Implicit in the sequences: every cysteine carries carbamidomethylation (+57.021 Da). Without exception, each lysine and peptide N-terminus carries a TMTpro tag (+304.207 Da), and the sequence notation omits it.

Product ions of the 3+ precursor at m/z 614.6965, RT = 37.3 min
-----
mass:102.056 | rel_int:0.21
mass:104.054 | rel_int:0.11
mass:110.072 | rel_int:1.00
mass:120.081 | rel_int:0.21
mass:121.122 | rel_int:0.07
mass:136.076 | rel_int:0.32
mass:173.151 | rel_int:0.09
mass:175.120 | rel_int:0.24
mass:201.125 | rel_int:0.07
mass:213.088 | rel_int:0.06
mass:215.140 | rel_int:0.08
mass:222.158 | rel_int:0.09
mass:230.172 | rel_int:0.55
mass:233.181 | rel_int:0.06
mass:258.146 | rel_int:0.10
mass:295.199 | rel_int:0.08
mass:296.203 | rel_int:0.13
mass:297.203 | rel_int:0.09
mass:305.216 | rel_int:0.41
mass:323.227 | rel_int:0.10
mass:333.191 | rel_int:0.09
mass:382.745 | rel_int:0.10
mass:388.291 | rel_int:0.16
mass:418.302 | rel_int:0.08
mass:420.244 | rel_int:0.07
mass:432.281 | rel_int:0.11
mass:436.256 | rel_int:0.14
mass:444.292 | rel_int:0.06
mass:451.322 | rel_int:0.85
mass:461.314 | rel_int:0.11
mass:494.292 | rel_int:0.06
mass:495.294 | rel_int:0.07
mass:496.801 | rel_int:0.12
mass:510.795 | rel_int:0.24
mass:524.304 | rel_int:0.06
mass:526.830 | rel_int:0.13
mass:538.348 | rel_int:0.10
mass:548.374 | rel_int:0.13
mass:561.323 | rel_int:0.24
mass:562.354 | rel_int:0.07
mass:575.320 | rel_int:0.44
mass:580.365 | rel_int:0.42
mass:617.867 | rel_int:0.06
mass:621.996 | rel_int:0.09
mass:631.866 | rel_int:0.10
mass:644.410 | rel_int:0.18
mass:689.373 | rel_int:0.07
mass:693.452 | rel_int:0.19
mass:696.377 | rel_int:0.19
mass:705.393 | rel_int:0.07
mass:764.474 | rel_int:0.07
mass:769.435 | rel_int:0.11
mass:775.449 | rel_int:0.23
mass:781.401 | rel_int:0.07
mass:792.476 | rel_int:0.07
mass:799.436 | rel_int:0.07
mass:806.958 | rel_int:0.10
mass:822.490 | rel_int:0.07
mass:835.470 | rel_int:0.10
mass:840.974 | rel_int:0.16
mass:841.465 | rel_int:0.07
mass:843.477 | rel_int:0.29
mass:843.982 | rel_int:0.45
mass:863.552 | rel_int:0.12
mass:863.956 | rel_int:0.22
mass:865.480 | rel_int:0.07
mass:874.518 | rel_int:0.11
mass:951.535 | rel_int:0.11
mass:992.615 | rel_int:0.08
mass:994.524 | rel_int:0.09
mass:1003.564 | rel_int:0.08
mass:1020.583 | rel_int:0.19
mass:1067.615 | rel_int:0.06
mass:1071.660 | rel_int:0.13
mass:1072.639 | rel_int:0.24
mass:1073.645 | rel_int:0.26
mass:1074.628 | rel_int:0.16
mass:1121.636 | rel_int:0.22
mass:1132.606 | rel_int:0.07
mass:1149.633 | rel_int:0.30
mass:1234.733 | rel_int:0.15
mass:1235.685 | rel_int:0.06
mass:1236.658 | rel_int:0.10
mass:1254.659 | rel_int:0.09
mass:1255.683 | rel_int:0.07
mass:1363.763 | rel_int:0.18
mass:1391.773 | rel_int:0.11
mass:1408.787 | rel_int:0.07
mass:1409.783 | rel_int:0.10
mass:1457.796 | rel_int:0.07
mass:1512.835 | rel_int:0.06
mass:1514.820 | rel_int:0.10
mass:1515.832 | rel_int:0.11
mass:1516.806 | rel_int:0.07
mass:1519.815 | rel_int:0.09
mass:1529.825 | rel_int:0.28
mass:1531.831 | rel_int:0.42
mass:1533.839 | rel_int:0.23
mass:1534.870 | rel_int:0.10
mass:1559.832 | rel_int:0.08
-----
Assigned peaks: [(451.322, "y1"), (580.365, "y2"), (693.452, "y3"), (822.490, "y4"), (951.535, "y5"), (461.314, "b1"), (792.476, "b4"), (1020.583, "b6"), (510.795, "b6 2+"), (1149.633, "b7"), (575.320, "b7 2+"), (631.866, "b8 2+"), (1391.773, "b9"), (696.377, "b9 2+"), (562.354, "y2-H2O"), (1363.763, "y9-H2O"), (644.410, "b3-NH3"), (775.449, "b4-NH3"), (874.518, "b5-NH3"), (1003.564, "b6-NH3"), (1132.606, "b7-NH3"), (1121.636, "a7"), (102.056, "immonium E"), (104.054, "immonium M"), (305.216, "whole tag")]
Peptide candidates:
  RISMVEELEK (99%)
Elemental formula: C68[13C]14H142N16[15N]4O24S; Error: +5.4 ppm; Intensity explained: 33%; Cleavages seen: 7 of 9; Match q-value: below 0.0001; Protein match: Lysine--tRNA ligase (Kars1, Q99MN1); Position in protein: 391-400

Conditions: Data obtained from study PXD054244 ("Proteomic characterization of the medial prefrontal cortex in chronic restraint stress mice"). Sample species: Mus musculus. Conditions of this sample: material: medial prefrontal cortex. Protein cleavage by trypsin. Mass spectrometer used: Orbitrap Fusion Lumos.